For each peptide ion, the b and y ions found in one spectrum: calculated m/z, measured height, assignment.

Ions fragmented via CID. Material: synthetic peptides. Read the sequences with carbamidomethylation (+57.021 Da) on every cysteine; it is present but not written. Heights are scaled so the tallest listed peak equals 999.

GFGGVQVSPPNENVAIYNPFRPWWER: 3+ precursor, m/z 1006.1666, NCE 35
319.140: 21 "b4"
387.190: 47 "y5 2+"
418.208: 205 "b5"
465.241: 3 "y6 2+"
490.241: 10 "y3"
538.775: 19 "y7 2+"
546.267: 214 "b6"
587.301: 78 "y8 2+"
644.323: 116 "y9 2+"
645.336: 824 "b7"
676.320: 11 "y4"
725.854: 98 "y10 2+"
732.367: 999 "b8"
773.373: 46 "y5"
782.396: 116 "y11 2+"
817.915: 113 "y12 2+"
829.420: 37 "b9"
867.449: 177 "y13 2+"
924.471: 119 "y14 2+"
926.473: 24 "b10"
929.474: 21 "y6"
1040.516: 5 "b11"
1046.013: 29 "y16 2+"
1122.563: 62 "b21 2+"
1169.559: 28 "b12"
1173.595: 10 "y8"
1264.130: 19 "b23 2+"
1283.601: 32 "b13"
1349.680: 56 "y22 2+"
1382.670: 40 "b14"
1421.690: 32 "b25 2+"
1450.702: 11 "y10"
1566.791: 41 "b16"
1634.823: 4 "y12"
1729.854: 16 "b17"
1843.897: 14 "b18"

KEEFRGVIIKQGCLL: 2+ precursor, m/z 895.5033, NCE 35
258.145: 3 "b2"
387.187: 34 "b3"
405.217: 24 "y3"
416.241: 11 "y7 2+"
462.238: 17 "y4"
480.269: 10 "b8 2+"
522.318: 7 "y9 2+"
534.256: 7 "b4"
536.811: 39 "b9 2+"
590.297: 122 "y5"
600.859: 82 "b10 2+"
664.888: 265 "b11 2+"
690.357: 174 "b5"
693.399: 76 "b12 2+"
702.413: 216 "y12 2+"
718.392: 672 "y6"
747.378: 57 "b6"
766.935: 267 "y13 2+"
773.414: 374 "b13 2+"
829.956: 811 "b14 2+"
831.456: 739 "y14 2+"
831.476: 739 "y7"
846.447: 279 "b7"
944.560: 208 "y8"
959.531: 574 "b8"
1043.628: 16 "y9"
1072.615: 999 "b9"
1100.650: 119 "y10"
1200.710: 830 "b10"
1256.751: 37 "y11"
1328.769: 184 "b11"
1385.790: 67 "b12"
1403.819: 142 "y12"
1532.862: 24 "y13"
1545.821: 3 "b13"
1661.904: 7 "y14"

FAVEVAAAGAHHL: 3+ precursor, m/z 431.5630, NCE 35
132.102: 45 "y1"
135.084: 1 "y2 2+"
219.113: 257 "b2"
239.132: 9 "y4 2+"
267.643: 40 "y5 2+"
269.161: 25 "y2"
303.161: 71 "y6 2+"
318.181: 165 "b3"
338.680: 61 "y7 2+"
374.198: 66 "y8 2+"
406.220: 47 "y3"
423.733: 255 "y9 2+"
447.224: 25 "b4"
477.257: 38 "y4"
488.254: 266 "y10 2+"
512.764: 27 "b11 2+"
534.278: 132 "y5"
537.788: 999 "y11 2+"
546.292: 115 "b5"
573.307: 250 "y12 2+"
581.294: 430 "b12 2+"
605.315: 63 "y6"
617.329: 101 "b6"
676.353: 48 "y7"
688.366: 50 "b7"
747.390: 35 "y8"
759.404: 4 "b8"
816.425: 6 "b9"
846.458: 12 "y9"
887.462: 1 "b10"
975.501: 2 "y10"

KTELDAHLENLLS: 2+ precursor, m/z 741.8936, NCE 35
219.134: 5 "y2"
230.150: 2 "b2"
332.218: 3 "y3"
359.193: 4 "b3"
398.203: 1 "b7 2+"
413.227: 1 "y7 2+"
446.261: 5 "y4"
454.745: 6 "b8 2+"
472.277: 10 "b4"
519.267: 11 "b9 2+"
562.801: 2 "y10 2+"
575.304: 17 "y5"
576.288: 107 "b10 2+"
587.304: 45 "b5"
627.322: 1 "y11 2+"
632.830: 689 "b11 2+"
658.341: 38 "b6"
677.846: 3 "y12 2+"
689.372: 999 "b12 2+"
795.400: 52 "b7"
825.446: 32 "y7"
896.484: 40 "y8"
908.484: 53 "b8"
1011.511: 19 "y9"
1037.526: 43 "b9"
1124.595: 7 "y10"
1151.569: 18 "b10"
1253.637: 11 "y11"
1264.653: 19 "b11"
1354.685: 21 "y12"
1377.737: 1 "b12"

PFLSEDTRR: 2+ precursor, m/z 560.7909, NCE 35
175.119: 231 "y1"
245.128: 524 "b2"
274.151: 39 "y4 2+"
331.220: 31 "y2"
358.213: 230 "b3"
382.188: 116 "y6 2+"
432.268: 999 "y3"
438.730: 421 "y7 2+"
445.245: 187 "b4"
473.735: 22 "b8 2+"
512.265: 450 "y8 2+"
547.295: 298 "y4"
574.287: 78 "b5"
676.337: 101 "y5"
689.314: 838 "b6"
763.369: 195 "y6"
790.362: 15 "b7"
876.453: 140 "y7"
946.463: 484 "b8"
1023.522: 36 "y8"

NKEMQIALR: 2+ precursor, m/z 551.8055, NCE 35
175.119: 33 "y1"
243.145: 118 "b2"
288.203: 52 "y2"
359.240: 118 "y3"
366.215: 2 "y6 2+"
372.188: 200 "b3"
408.208: 1 "b7 2+"
430.737: 10 "y7 2+"
464.750: 1 "b8 2+"
472.324: 124 "y4"
494.784: 260 "y8 2+"
503.228: 81 "b4"
600.383: 206 "y5"
631.287: 26 "b5"
731.423: 704 "y6"
744.371: 65 "b6"
815.408: 45 "b7"
860.466: 999 "y7"
928.492: 66 "b8"
988.561: 1 "y8"